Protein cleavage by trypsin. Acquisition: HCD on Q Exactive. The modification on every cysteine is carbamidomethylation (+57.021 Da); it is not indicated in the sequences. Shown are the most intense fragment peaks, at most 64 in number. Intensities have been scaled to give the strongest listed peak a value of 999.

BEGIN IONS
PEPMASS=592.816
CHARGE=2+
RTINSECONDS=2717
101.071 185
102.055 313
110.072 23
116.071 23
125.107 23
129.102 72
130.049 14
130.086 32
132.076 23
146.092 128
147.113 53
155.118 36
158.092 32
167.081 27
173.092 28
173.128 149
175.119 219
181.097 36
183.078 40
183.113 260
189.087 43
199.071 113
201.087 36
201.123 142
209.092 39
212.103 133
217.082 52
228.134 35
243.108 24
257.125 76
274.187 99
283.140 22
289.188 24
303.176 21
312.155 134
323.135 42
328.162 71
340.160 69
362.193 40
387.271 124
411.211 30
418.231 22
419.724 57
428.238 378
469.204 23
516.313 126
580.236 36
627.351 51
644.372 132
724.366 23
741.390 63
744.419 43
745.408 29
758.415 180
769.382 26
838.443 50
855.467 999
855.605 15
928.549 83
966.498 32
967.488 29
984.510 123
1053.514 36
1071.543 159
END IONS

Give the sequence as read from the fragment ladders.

The precursor, m/z 592.816 with charge state 2+, has neutral mass 1183.617 Da.

y series read C-terminus first; origin at water plus a proton (19.018):
y1 175.119: +156.101 = R
y2 274.187: +99.068 = V
y3 387.271: +113.084 = L/I
y4 516.313: +129.042 = E
y5 644.372: +128.059 = Q
y6 758.415: +114.043 = N
y7 855.467: +97.052 = P
y8 984.510: +129.043 = E
y9 1071.543: +87.033 = S
The last y ion falls 113.08 short of MH+, which corresponds to L/I

Sequence matched: LSEPNQELVR (theoretical mass 1183.620 Da). The masses do not tell L from I, so that choice is not read from the ladders.

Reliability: 0.99
Ion assignments: 175.119 (y1), 274.187 (y2), 387.271 (y3), 516.313 (y4), 644.372 (y5), 758.415 (y6), 855.467 (y7), 428.238 (y7^2), 984.510 (y8), 1071.543 (y9), 201.123 (b2), 158.092 (y1-NH3), 627.351 (y5-NH3), 741.390 (y6-NH3), 838.443 (y7-NH3), 419.724 (y7-NH3^2), 966.498 (y8-H2O), 967.488 (y8-NH3), 183.113 (b2-H2O), 312.155 (b3-H2O), 173.128 (a2), 189.087 (internal SE-CO), 199.071 (internal SE-H2O), 212.103 (internal PN), 217.082 (internal SE), 243.108 (internal NQ), 340.160 (internal PNQ), 469.204 (internal EPNQ), 101.071 (imm. Q), 102.055 (imm. E)